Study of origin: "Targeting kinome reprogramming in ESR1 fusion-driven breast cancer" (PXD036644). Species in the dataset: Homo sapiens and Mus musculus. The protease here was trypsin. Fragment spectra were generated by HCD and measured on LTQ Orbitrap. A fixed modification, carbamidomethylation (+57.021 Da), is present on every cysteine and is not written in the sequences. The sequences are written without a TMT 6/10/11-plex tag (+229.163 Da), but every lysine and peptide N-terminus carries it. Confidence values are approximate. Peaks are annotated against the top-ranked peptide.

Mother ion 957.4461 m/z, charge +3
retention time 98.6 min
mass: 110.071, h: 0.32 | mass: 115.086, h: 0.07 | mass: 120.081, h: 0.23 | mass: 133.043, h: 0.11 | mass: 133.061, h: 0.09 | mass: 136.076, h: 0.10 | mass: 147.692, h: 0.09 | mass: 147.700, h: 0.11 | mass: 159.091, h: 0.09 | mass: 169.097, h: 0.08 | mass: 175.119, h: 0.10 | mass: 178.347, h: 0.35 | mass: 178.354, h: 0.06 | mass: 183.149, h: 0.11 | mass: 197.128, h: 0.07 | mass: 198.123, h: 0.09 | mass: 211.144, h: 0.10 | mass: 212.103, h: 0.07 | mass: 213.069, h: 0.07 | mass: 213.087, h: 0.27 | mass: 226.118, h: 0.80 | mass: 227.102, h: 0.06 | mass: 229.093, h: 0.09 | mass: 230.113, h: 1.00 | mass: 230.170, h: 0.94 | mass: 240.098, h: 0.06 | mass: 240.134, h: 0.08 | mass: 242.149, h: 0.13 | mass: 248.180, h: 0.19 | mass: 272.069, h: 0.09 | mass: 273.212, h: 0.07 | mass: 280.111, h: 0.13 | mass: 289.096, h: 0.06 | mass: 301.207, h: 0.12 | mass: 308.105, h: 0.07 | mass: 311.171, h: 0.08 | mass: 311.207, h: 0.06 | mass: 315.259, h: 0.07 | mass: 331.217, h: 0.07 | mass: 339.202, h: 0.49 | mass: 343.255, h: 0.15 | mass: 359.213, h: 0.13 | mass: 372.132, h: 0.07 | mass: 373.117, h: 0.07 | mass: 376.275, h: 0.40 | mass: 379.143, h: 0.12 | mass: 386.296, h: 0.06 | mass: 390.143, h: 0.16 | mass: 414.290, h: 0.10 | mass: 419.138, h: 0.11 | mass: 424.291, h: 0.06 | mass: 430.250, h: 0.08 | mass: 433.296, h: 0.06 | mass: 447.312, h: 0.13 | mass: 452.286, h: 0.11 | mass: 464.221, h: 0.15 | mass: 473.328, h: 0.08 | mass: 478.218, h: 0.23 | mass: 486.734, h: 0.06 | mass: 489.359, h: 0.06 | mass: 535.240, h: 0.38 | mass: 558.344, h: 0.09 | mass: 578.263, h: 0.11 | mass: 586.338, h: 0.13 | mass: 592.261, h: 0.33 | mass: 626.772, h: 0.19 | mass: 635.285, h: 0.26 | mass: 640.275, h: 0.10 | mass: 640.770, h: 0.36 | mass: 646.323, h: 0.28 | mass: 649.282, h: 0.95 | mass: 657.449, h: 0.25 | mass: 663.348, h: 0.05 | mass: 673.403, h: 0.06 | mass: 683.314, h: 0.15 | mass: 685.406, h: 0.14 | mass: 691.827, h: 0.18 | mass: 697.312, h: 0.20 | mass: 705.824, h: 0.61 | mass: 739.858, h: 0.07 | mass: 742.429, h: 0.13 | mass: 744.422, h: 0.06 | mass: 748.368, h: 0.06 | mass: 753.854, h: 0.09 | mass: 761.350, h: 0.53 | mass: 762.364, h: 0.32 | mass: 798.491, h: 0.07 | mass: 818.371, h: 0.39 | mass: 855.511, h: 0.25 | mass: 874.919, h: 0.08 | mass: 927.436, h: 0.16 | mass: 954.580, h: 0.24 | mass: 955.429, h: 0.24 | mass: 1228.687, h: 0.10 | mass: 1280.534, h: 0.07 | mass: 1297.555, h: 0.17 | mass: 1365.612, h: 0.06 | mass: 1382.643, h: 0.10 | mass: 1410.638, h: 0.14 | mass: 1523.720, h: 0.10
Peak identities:
110.071: H immonium
120.081: F immonium
133.043: C(cam) immonium
133.061: y1
183.149: int LP-28
198.123: int PQ-28
211.144: int LP
212.103: y2-18
213.087: y2-17
226.118: int PQ
229.093: int NN
230.113: y2
230.170: tag ion
242.149: int QI
280.111: int CF-28
289.096: int QC
308.105: int CF
331.217: a1
339.202: int LPQ
359.213: b1
372.132: y3-18
373.117: y3-17
379.143: int CFA
390.143: y3
430.250: b2
452.286: int LLPQ
478.218: b7^2+
535.240: b8^2+
592.261: b9^2+
640.275: b10-18^2+
640.770: b10-17^2+
646.323: b4
649.282: b10^2+
697.312: b11-17^2+
705.824: b11^2+
753.854: b12-17^2+
761.350: b5
762.364: b12^2+
818.371: b6
874.919: b14^2+
927.436: a7
955.429: b7
1280.534: b10-17
1297.555: b10
1382.643: a11
1410.638: b11
1523.720: b12
Best match: EATDDGHNNNLLPQIIQCFACPN
Estimated confidence: 0.99
Chemical formula: C118[13C]4H189N34[15N]O41S2; Bonds covered: 15 of 22; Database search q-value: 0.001; Protein match: E3 SUMO-protein ligase ZNF451 (ZNF451, Q9Y4E5); Location: 235-257; Species: Homo sapiens; Measured neutral mass: 2869.316 Da; Peptide ends: one end was not made by the enzyme